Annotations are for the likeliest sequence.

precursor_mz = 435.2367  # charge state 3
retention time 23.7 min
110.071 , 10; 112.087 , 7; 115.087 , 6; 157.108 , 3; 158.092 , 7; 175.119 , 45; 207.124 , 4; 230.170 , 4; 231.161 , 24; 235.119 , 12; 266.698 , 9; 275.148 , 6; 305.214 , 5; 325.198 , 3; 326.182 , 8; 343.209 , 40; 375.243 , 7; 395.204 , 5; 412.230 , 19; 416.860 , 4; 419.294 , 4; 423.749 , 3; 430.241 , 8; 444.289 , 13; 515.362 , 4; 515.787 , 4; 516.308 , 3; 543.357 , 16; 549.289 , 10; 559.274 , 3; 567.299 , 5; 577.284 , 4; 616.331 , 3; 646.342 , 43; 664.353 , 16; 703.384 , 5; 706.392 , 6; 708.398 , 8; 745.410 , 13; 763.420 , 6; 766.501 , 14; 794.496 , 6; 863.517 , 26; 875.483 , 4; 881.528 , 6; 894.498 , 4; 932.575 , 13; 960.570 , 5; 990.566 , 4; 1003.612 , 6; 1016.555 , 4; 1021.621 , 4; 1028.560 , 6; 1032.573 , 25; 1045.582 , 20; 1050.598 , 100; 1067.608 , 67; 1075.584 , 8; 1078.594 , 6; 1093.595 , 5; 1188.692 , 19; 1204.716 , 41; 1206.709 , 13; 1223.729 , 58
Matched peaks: 175.119 is y1, 343.209 is y3, 231.161 is b1 2+, 794.496 is b4, 157.108 is y1-H2O, 158.092 is y1-NH3, 325.198 is y3-H2O, 326.182 is y3-NH3, 412.230 is y4-H3PO4, 549.289 is y5-H3PO4, 275.148 is y5-H3PO4 2+, 646.342 is y6-H3PO4, 745.410 is y7-H3PO4, 543.357 is b2-NH3, 863.517 is b5-H3PO4, 960.570 is b6-H3PO4, 516.308 is b7-H3PO4 2+, 766.501 is a4, 110.071 is imm H, 112.087 is imm R-NH3, 305.214 is tag ion
Peptide call: [TMTpro]-RVPHS[Phospho]PAR (confidence 0.99)
Theoretical neutral mass: 1302.6883 Da | Mass error: +0.0 ppm | Explained intensity: 36% | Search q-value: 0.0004 | Protein's organism: Mus musculus | Measured neutral mass: 1302.688 Da | Order not shown by the fragments: V2-H4, P6-A7

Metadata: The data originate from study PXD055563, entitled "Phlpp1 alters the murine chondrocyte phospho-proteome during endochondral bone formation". This one is from Mus musculus. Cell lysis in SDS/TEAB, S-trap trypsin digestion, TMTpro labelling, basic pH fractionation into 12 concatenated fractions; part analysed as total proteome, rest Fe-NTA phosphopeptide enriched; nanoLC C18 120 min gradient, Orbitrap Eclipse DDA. Recorded for this sample: material: chondrocytes; extract: phosphopeptide enriched (Fe-NTA); fraction: 05. Digestion of the proteins employed trypsin.